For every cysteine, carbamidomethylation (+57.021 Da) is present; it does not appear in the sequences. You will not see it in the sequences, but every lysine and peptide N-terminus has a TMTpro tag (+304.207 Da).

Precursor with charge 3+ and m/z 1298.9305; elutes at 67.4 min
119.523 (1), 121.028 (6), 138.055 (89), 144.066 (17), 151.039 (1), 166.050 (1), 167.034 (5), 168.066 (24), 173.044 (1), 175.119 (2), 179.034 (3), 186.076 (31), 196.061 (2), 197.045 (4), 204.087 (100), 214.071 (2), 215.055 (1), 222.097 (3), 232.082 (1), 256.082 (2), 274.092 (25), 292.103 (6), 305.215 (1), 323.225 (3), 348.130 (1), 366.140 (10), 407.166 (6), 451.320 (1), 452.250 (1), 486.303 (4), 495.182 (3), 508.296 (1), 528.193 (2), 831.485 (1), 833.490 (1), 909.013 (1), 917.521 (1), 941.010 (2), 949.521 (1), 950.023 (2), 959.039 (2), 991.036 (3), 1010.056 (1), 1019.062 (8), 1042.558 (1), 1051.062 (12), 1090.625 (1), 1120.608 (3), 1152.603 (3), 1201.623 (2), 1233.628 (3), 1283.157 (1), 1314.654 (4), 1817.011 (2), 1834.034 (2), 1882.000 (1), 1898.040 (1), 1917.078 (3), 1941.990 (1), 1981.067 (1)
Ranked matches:
* M(+15.99)IEN(+1995.73)GSLSFLPTLR selected as M+1, 90%
Mods: oxidation on M1 and an N-glycan of composition HexNAc6Hex3NeuAc1 on N4; Monoisotopic mass: 3892.7605 Da; Bond coverage: 5 of 13; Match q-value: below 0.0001; Protein match: Biglycan (BGN, P21810); Organism: Homo sapiens; Measured neutral mass: 3893.770 Da (M+1 peak); Order taken from the database: I2-N4, G5-L7, S8-L10, P11-L13
Peaks accounted for:
119.523 1 unknown
121.028 6 unknown
138.055 89 oxonium HexNAc fragment
144.066 17 oxonium HexNAc fragment
151.039 1 unknown
166.050 1 unknown
167.034 5 unknown
168.066 24 oxonium HexNAc-2H2O
173.044 1 unknown
175.119 2 y1
179.034 3 unknown
186.076 31 oxonium HexNAc-H2O
196.061 2 unknown
197.045 4 unknown
204.087 100 oxonium HexNAc
214.071 2 unknown
215.055 1 unknown
222.097 3 unknown
232.082 1 unknown
256.082 2 unknown
274.092 25 oxonium NeuAc-H2O
292.103 6 oxonium NeuAc
305.215 1 tag ion
323.225 3 unknown
348.130 1 unknown
366.140 10 oxonium HexHexNAc
407.166 6 unknown
451.320 1 unknown
452.250 1 b1
486.303 4 y4
495.182 3 unknown
508.296 1 y9-H2O++
528.193 2 oxonium Hex2HexNAc
831.485 1 unknown
833.490 1 y7
909.013 1 unknown
917.521 1 unknown
941.010 2 unknown
949.521 1 Y0++
950.023 2 Y0++ M+1
959.039 2 unknown
991.036 3 unknown
1010.056 1 unknown
1019.062 8 unknown
1042.558 1 unknown
1051.062 12 Y1++
1090.625 1 y10
1120.608 3 unknown
1152.603 3 unknown
1201.623 2 unknown
1233.628 3 Y3++
1283.157 1 unknown
1314.654 4 Y4++
1817.011 2 unknown
1834.034 2 unknown
1882.000 1 unknown
1898.040 1 Y0
1917.078 3 unknown
1941.990 1 unknown
1981.067 1 unknown

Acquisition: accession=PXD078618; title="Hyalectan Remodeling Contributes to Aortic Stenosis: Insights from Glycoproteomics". The biological material was derived from Homo sapiens. Sample conditions: material: aortic valve leaflet; extract: guanidine HCl extract, glycopeptide enriched (HILIC-Z); multiplexed groups: control valve, noncalcified and calcified regions of diseased valve, pooled reference. Proteins were proteolysed with trypsin. Instrument: Orbitrap Ascend, HCD.